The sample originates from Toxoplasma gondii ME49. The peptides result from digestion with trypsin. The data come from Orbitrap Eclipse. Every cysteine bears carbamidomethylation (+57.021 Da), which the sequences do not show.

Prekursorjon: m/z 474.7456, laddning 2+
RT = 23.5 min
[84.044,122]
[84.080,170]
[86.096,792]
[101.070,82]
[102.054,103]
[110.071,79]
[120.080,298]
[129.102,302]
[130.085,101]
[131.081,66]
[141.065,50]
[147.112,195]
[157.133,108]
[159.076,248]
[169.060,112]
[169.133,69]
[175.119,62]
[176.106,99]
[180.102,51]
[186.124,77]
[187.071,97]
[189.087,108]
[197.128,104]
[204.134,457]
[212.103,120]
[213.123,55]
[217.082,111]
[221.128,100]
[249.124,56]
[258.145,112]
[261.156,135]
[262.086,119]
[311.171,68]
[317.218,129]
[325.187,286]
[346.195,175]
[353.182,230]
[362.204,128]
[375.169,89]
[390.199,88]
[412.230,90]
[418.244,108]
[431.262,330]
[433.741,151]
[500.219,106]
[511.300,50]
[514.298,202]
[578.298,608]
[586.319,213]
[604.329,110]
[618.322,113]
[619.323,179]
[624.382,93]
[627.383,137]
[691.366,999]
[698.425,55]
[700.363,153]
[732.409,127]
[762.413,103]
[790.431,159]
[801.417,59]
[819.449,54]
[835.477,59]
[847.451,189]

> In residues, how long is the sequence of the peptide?
9 residues.

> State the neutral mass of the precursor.
In daltons, 947.477, from (m/z − 1.00728) × 2.

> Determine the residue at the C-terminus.
That is lysine (K).

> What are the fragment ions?
y1 +K = 147.112 | y2 +G = 204.134 | y3 +L = 317.218 | y4 +N = 431.262 | y5 +M[Oxidation] = 578.298 | y6(2+) +L = 346.195 | y7 +A = 762.413 | y8 +G = 819.449 | b2 +EG = 187.071 | y1-18 = 129.102 | y1-17 = 130.085 | y2-18 = 186.124 | y5-64 = 514.298 | y6-64 = 627.383 | b2-18 = 169.060 | b4-18 = 353.182 | b5-18 = 500.219 | a1 = 102.054 | a2 = 159.076 | internal LM[Oxidation]N = 375.169 | immonium E-18 = 84.044 | immonium K-17 = 84.080 | immonium L/I = 86.096

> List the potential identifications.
{"EGALM[Oxidation]NLGK": "almost certain"}
Another precursor seems to contribute: TGVSELTGGK/2 at m/z 474.75, with b3 = 258.145 | y3 = 261.156 | y4 = 362.204 | y6 = 604.329 | y8 = 790.431 | y9 = 847.451